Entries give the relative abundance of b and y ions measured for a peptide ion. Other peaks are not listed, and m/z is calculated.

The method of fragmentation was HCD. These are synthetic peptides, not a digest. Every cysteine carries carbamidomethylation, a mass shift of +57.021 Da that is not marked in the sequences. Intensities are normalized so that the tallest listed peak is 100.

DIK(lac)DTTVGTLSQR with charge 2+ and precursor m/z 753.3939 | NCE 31
175.119 19 y1+
229.118 13 b2+
303.178 9 y2+
390.210 30 y3+
429.234 34 b3+
431.243 1 y8++
481.767 1 y9++
502.251 1 b9++
503.294 12 y4+
544.261 7 b4+
604.341 12 y5+
639.338 5 y11++
645.309 5 b5+
661.363 100 y6+
666.338 1 b12++
746.357 1 b6+
760.431 37 y7+
845.425 2 b7+
861.479 35 y8+
902.447 1 b8+
962.527 50 y9+
1003.494 1 b9+
1077.553 77 y10+
1277.670 21 y11+

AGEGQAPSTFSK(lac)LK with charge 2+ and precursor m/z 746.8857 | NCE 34
129.066 17 b2+
147.113 16 y1+
258.108 15 b3+
260.197 8 y2+
315.130 6 b4+
460.313 11 y3+
490.277 8 y8++
547.345 14 y4+
694.413 5 y5+
795.461 6 y6+
882.493 7 y7+
979.546 100 y8+
1050.583 41 y9+
1235.663 8 y11+

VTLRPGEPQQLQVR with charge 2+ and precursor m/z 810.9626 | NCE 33
175.119 43 y1+
201.123 12 b2+
402.246 7 y3+
470.309 38 b4+
553.801 9 b10++
576.312 20 y10++
753.425 40 b7+
868.500 59 y7+
978.537 8 b9+
1054.564 11 y9+
1106.595 12 b10+
1151.617 100 y10+
1219.679 8 b11+
1347.738 8 b12+
1446.806 11 b13+

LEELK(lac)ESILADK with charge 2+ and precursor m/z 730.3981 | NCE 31
147.113 33 y1+
243.134 100 b2+
262.140 23 y2+
333.177 43 y3+
372.177 51 b3+
446.261 37 y4+
451.229 1 b7++
485.261 13 b4+
488.271 12 y8++
544.814 8 y9++
559.345 9 y5+
646.377 45 y6+
673.856 1 y11++
685.377 6 b5+
775.420 54 y7+
814.419 5 b6+
901.451 3 b7+
975.536 41 y8+
1088.620 20 y9+
1217.662 31 y10+
1313.683 1 b11+
1346.705 7 y11+

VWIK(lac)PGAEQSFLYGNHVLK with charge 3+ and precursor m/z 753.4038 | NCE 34
147.113 27 y1+
260.197 14 y2+
286.155 100 b2+
359.265 10 y3+
399.239 16 b3+
472.272 5 y8++
496.324 8 y4+
599.355 13 b4+
667.389 35 y6+
830.428 79 y15++
830.452 79 y7+
930.486 14 y16++
943.536 29 y8+
1090.604 20 y9+
1177.636 24 y10+
1305.695 7 y11+
1434.738 5 y12+
1562.796 6 y14+
1659.849 21 y15+

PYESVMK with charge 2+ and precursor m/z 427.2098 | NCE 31
147.113 47 y1+
261.123 28 b2+
278.153 36 y2+
377.222 9 y3+
390.166 27 b3+
464.254 15 y4+
477.198 14 b4+
593.296 43 y5+
707.307 1 b6+
756.360 100 y6+

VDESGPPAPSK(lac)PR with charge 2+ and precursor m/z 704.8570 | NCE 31
215.103 20 b2+
272.172 26 y2+
344.145 7 b3+
412.735 6 y7++
431.177 4 b4+
461.261 100 y8++
472.288 5 y3+
488.199 3 b5+
489.772 2 y9++
533.288 1 y10++
559.320 3 y4+
585.251 7 b6+
597.809 1 y11++
656.373 57 y5+
727.410 9 y6+
753.341 4 b8+
824.462 47 y7+
921.515 36 y8+
937.426 1 b10+
978.537 28 y9+
1065.569 15 y10+
1137.542 1 b11+
1194.611 2 y11+
1234.595 1 b12+
1309.638 2 y12+